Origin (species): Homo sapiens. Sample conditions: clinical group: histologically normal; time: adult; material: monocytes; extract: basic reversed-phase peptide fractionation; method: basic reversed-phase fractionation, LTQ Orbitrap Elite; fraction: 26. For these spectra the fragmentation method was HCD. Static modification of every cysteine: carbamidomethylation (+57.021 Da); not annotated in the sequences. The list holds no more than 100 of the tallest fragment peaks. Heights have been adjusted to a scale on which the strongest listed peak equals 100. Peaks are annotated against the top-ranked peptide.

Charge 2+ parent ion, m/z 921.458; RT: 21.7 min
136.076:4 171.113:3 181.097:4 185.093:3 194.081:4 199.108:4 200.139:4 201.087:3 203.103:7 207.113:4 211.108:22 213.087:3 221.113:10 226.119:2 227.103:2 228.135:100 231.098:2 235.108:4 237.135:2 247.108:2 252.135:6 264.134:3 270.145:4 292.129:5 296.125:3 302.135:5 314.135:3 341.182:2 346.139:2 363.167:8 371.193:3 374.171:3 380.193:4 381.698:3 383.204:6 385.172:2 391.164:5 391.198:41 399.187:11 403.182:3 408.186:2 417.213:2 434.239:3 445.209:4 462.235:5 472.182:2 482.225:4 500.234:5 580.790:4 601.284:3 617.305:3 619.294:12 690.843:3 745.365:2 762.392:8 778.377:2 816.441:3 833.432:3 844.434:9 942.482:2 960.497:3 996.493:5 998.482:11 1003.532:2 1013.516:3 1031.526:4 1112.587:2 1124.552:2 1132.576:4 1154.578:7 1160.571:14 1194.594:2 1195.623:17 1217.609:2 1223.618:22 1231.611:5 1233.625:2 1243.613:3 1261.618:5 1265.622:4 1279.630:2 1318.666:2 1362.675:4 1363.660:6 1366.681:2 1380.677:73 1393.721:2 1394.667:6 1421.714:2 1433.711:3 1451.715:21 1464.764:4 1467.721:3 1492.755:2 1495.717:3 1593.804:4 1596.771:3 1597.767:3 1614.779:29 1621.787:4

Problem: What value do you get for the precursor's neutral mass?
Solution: The calculation (m/z − 1.00728) × 2 returns 1840.901 Da.

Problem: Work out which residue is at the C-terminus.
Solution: That is threonine (T).

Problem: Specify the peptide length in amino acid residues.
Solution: The peptide is 17 residues long.

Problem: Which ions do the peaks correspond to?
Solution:
ion	m/z
immonium Y	136.08
internal-PT-CO	171.11
internal-PT-H2O	181.10
internal-PT	199.11
a2	200.14
internal-AE	201.09
y2-H2O	203.10
internal-YA-CO	207.11
b2-NH3	211.11
internal-ET-H2O	213.09
y2	221.11
internal-PQ	226.12
internal-PE	227.10
b2	228.14
internal-ET	231.10
internal-YA	235.11
internal-PGP	252.14
internal-QY-CO	264.13
internal-PTA	270.15
internal-QY	292.13
internal-TAE	302.14
internal-QYA	363.17
b3-NH3	374.17
internal-PGPQ	380.19
internal-PER	383.20
b3	391.20
internal-PTAE	399.19
y4-H2O	403.18
a4	434.24
b4-NH3	445.21
b4	462.24
internal-PTAET	500.23
y6-H2O	601.28
y6	619.29
y13 2+	690.84
a7	816.44
b7	844.43
y10	998.48
y11	1154.58
a11	1195.62
b11	1223.62
y12-H2O	1265.62
y13-H2O	1362.68
y13-NH3	1363.66
y13	1380.68
a13	1393.72
b13	1421.71
y14-H2O	1433.71
y14	1451.72
a14	1464.76
b14	1492.76
a15	1593.80
y15-H2O	1596.77
y15-H2O M+1	1597.77
y15	1614.78
b15	1621.79

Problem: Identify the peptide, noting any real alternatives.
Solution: VQYAPERPGPQPTAETT - confident